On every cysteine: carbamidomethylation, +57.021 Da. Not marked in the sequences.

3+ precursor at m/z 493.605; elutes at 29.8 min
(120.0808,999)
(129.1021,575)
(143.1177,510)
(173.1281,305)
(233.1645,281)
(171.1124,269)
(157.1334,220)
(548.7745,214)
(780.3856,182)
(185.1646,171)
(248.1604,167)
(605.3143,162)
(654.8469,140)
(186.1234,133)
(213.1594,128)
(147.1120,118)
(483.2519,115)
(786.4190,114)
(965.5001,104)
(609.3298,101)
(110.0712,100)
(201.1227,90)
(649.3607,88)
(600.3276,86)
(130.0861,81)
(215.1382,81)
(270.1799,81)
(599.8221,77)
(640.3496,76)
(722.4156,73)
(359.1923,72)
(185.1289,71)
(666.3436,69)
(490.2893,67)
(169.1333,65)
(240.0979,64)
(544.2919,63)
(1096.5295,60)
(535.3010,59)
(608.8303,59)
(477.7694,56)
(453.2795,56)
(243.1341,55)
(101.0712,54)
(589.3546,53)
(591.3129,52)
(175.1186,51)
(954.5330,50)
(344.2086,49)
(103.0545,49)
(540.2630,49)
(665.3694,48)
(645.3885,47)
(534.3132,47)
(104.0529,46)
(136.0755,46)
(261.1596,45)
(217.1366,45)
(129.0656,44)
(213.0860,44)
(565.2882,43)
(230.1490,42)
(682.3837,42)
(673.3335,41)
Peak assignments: 104.0529 immonium M, 129.1021 y1-H2O+, 130.0861 y1-NH3+, 143.1177 a2+, 147.1120 y1+, 171.1124 b2+, 270.1799 b3+, 483.2519 y8++, 540.2630 y9-NH3++, 548.7745 y9++, 565.2882 y4+, 605.3143 y10++, 654.8469 y11++, 666.3436 y5+, 682.3837 b7-NH3+, 780.3856 y6+, 965.5001 y8+, 1096.5295 y9+
First choice: AVVLMGKNTMMRK
Confidence: secure, 99%
Other candidates: none in contention
PTMs: none; Molecular formula: C62H115N19O16S3; Calculated monoisotopic mass: 1477.7931 Da; Matched intensity: 37%; Source protein: Large ribosomal subunit protein uL10 (RPLP0, P05388); Residues: 51-63; Residues whose order the peaks leave open: A1-V2, G6-K7, M10-R12

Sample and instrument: Derived from Homo sapiens. The sample: treatment: untreated. Digested with trypsin. How were the spectra acquired? On Orbitrap Exploris 240, using HCD.